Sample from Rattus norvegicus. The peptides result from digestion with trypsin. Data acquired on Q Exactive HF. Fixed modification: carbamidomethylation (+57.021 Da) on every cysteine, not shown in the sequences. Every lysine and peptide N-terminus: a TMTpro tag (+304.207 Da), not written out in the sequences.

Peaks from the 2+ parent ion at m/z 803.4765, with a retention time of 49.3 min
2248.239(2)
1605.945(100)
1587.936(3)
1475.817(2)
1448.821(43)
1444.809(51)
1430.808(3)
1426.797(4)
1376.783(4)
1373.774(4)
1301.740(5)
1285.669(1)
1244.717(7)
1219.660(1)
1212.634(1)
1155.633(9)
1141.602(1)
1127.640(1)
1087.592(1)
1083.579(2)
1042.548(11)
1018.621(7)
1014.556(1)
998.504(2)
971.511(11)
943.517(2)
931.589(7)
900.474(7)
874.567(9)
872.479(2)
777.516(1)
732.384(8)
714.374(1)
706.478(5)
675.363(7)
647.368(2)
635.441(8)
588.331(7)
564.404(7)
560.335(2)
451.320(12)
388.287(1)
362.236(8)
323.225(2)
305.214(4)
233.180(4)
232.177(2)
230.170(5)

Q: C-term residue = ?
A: Lysine, written K.

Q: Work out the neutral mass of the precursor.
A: 1604.938 Da, which is the difference m/z − 1.00728 multiplied by 2.

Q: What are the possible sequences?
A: GPESGPAAALK
Confidence: 99%

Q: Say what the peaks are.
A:
305.214 → whole tag
362.236 → b1
451.320 → y1
560.335 → a3
564.404 → y2
588.331 → b3
635.441 → y3
647.368 → a4
675.363 → b4
706.478 → y4
714.374 → b5-18
732.384 → b5
777.516 → y5
872.479 → a7
874.567 → y6
900.474 → b7
931.589 → y7
943.517 → a8
971.511 → b8
1014.556 → a9
1018.621 → y8
1042.548 → b9
1127.640 → a10
1155.633 → b10
1244.717 → y10
1605.945 → precursor

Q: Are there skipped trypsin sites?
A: No.

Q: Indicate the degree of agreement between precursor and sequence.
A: +0.1 ppm, based on a calculated m/z of 803.4764.

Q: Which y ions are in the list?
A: y1, y2, y3, y4, y5, y6, y7, y8 and y10.